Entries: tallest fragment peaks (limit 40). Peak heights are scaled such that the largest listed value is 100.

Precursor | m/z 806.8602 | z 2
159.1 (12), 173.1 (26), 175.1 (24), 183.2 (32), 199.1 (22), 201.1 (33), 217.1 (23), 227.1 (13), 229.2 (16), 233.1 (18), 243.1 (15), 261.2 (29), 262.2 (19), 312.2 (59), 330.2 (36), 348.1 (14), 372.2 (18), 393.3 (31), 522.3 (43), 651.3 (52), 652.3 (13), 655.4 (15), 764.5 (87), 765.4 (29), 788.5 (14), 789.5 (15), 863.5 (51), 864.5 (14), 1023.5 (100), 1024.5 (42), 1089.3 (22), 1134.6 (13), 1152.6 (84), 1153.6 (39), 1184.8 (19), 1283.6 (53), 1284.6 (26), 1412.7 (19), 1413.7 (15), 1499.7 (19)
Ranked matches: {"LSEMEC(+57.02)VLEEMSR": 0.99}
Error: +7.2 ppm | Explained intensity: 78% | Bonds covered: 12 of 12 | Protein's organism: Trypanosoma brucei | Measured neutral mass: 1611.706 Da
Marked peaks:
ion	m/z
a2	173.1
y1	175.1
b2-H2O	183.2
b2	201.1
y2	262.2
b3-H2O	312.2
b3	330.2
y3	393.3
y4	522.3
y5	651.3
y5 isotope	652.3
y6	764.5
y6 isotope	765.4
y7	863.5
y7 isotope	864.5
y8	1023.5
y8 isotope	1024.5
y9-H2O	1134.6
y9	1152.6
y9 isotope	1153.6
y10	1283.6
y10 isotope	1284.6
y11	1412.7
y11 isotope	1413.7
y12	1499.7

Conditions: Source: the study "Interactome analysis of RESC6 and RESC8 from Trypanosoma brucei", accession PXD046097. Biological source: Trypanosoma brucei. The sample: strain: procyclic form 29-13; material: mitochondrial extract; extract: streptavidin pulldown of biotinylated proteins; genotype: RESC8-TurboID, RESC14 RNAi. Digestion of the proteins employed trypsin. Spectra from Orbitrap Fusion Lumos, fragmentation method HCD. Low-resolution MS/MS; allow 0.5 m/z on fragment masses.